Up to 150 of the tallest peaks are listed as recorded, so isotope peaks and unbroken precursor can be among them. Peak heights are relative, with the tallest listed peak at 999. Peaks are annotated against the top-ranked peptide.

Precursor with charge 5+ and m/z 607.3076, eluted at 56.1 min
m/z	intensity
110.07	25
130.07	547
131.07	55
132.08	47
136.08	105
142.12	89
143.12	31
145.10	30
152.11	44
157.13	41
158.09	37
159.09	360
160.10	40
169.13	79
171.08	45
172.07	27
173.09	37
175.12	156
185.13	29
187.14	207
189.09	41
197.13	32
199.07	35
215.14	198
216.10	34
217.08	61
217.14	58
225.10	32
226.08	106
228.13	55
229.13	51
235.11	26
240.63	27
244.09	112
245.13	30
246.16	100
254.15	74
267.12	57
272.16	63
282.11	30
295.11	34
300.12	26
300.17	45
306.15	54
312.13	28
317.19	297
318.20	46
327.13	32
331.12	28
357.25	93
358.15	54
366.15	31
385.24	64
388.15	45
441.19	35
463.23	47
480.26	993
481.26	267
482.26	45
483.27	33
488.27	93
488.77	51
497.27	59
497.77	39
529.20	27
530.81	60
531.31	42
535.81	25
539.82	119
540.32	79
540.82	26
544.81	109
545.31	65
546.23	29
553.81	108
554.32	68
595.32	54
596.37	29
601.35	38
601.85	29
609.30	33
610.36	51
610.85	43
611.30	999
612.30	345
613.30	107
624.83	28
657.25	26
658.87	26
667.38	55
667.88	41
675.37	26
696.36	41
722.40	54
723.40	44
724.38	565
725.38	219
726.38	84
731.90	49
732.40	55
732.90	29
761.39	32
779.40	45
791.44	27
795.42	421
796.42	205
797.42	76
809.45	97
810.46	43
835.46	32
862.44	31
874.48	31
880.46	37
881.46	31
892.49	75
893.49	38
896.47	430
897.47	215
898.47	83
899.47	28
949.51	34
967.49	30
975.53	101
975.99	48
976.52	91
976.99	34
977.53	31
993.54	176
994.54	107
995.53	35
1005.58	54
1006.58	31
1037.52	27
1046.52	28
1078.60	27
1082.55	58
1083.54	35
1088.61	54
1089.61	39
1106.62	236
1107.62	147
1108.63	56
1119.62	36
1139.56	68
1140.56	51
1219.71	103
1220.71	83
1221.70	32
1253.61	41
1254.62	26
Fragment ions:
m/z 175.12: y(1)
m/z 246.16: y(2)
m/z 317.19: y(3)
m/z 480.26: y(4)
m/z 240.63: y(4)^2
m/z 611.30: y(5)
m/z 306.15: y(5)^2
m/z 724.38: y(6)
m/z 795.42: y(7)
m/z 896.47: y(8)
m/z 1082.55: y(9)
m/z 1139.56: y(10)
m/z 1253.61: y(11)
m/z 215.14: b(2)
m/z 272.16: b(3)
m/z 385.24: b(4)
m/z 809.45: b(8)
m/z 993.54: b(10)
m/z 497.27: b(10)^2
m/z 1106.62: b(11)
m/z 553.81: b(11)^2
m/z 1219.71: b(12)
m/z 667.38: b(13)^2
m/z 731.90: b(14)^2
m/z 975.99: b(19)^2
m/z 158.09: y(1)-NH3
m/z 229.13: y(2)-NH3
m/z 300.17: y(3)-NH3
m/z 463.23: y(4)-NH3
m/z 197.13: b(2)-H2O
m/z 254.15: b(3)-H2O
m/z 791.44: b(8)-H2O
m/z 975.53: b(10)-H2O
m/z 488.27: b(10)-H2O^2
m/z 1088.61: b(11)-H2O
m/z 544.81: b(11)-H2O^2
m/z 601.35: b(12)-H2O^2
m/z 658.87: b(13)-NH3^2
m/z 187.14: a(2)
m/z 357.25: a(4)
m/z 145.10: internal TA-CO
m/z 157.13: internal AL-CO
m/z 171.08: internal TS-H2O
m/z 172.07: internal NG
m/z 173.09: internal TA
m/z 185.13: internal AL
m/z 189.09: internal TS
m/z 199.07: internal SE-H2O
m/z 216.10: internal NE-CO
m/z 217.08: internal SE
m/z 217.14: internal LM-CO
m/z 225.10: internal SH
m/z 226.08: internal NE-H2O
m/z 228.13: internal LN
m/z 235.11: internal YA
m/z 244.09: internal NE
m/z 245.13: internal LM
m/z 267.12: internal MY-CO
m/z 295.11: internal MY
m/z 331.12: internal SEN
m/z 358.15: internal NGW
m/z 366.15: internal MYA
m/z 388.15: internal SENG
m/z 110.07: imm. H
m/z 136.08: imm. Y
m/z 159.09: imm. W
m/z 160.10: imm. W M+1
m/z 318.20: y(3) M+1
m/z 481.26: y(4) M+1
m/z 482.26: y(4) M+2
m/z 488.77: b(10)-H2O^2 M+1
m/z 497.77: b(10)^2 M+1
m/z 545.31: b(11)-H2O^2 M+1
m/z 554.32: b(11)^2 M+1
m/z 601.85: b(12)-H2O^2 M+1
m/z 612.30: y(5) M+1
m/z 613.30: y(5) M+2
m/z 667.88: b(13)^2 M+1
m/z 725.38: y(6) M+1
m/z 726.38: y(6) M+2
m/z 732.40: b(14)^2 M+1
m/z 732.90: b(14)^2 M+2
m/z 796.42: y(7) M+1
m/z 797.42: y(7) M+2
m/z 810.46: b(8) M+1
m/z 897.47: y(8) M+1
m/z 898.47: y(8) M+2
m/z 899.47: y(8) M+3
m/z 994.54: b(10) M+1
m/z 995.53: b(10) M+2
m/z 1083.54: y(9) M+1
m/z 1089.61: b(11)-H2O M+1
m/z 1107.62: b(11) M+1
m/z 1108.63: b(11) M+2
m/z 1140.56: y(10) M+1
m/z 1220.71: b(12) M+1
m/z 1221.70: b(12) M+2
m/z 1254.62: y(11) M+1
Leading candidate: LTGILSHSPSLLNETSENGWTALMYAAR
Confidence: 99%
Lower-ranked matches: -
Modifications: none
Calculated monoisotopic mass: 3031.5073 Da
Error: -1.9 ppm
Explained intensity: 80%
Backbone bonds with an ion: 20 of 27
From protein: NAD-capped RNA hydrolase NUDT12 (NUDT12, Q9BQG2)
Position in protein: 28-55
Observed mass: 3031.502 Da
Residues the ladder does not order: L1-T2, L5-S8, P9-S10, T15-E17

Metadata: Sampled organism(s): Homo sapiens. Enzymatic digestion was performed using trypsin. Frag. method: HCD.